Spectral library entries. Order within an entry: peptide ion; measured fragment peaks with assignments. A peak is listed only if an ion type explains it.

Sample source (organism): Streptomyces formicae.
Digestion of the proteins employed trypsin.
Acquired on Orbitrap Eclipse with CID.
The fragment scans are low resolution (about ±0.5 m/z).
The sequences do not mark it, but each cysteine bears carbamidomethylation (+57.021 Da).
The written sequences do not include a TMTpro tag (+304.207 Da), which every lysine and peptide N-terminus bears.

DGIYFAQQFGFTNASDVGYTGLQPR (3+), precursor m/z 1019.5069
400.26 = 23 y3, 570.25 = 25 y5, 590.38 = 15 b3, 671.37 = 39 y6, 753.48 = 23 b4, 834.52 = 25 y7
835.34 = 8 y7 13C, 891.49 = 100 y8, 892.55 = 22 y8 13C, 900.56 = 23 b5, 932.99 = 56 b14++, 971.60 = 31 b6
990.60 = 14 y9, 991.55 = 9 y9 13C, 1083.57 = 33 b17++, 1099.55 = 32 b7, 1100.55 = 11 b7 13C, 1192.57 = 37 y11
1193.53 = 32 y11 13C, 1227.65 = 31 b8, 1235.20 = 14 b20-H2O++, 1329.64 = 42 b22++, 1374.69 = 43 b9, 1375.67 = 12 b9 13C
1384.18 = 9 b23-H2O++, 1393.65 = 42 b23++, 1431.72 = 10 b10, 1578.83 = 24 b11, 1679.78 = 15 b12
Estimated confidence: 0.99

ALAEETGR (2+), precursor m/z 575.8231
175.08 = 5 y1, 215.06 = 4 y2-NH3, 232.12 = 4 y2, 316.19 = 7 y3-NH3, 333.16 = 68 y3, 348.24 = 5 a1
376.24 = 29 b1, 444.23 = 3 y4-H2O, 462.28 = 54 y4, 489.31 = 24 b2, 560.28 = 15 b3, 566.78 = 28 precursor-H2O++
591.23 = 4 y5, 662.24 = 17 y6, 689.42 = 69 b4, 775.39 = 32 y7, 818.47 = 100 b5, 819.34 = 3 b5 13C
901.52 = 2 b6-H2O, 919.51 = 23 b6, 958.45 = 3 b7-H2O, 976.50 = 19 b7, 977.34 = 3 b7 13C
Estimated confidence: 0.99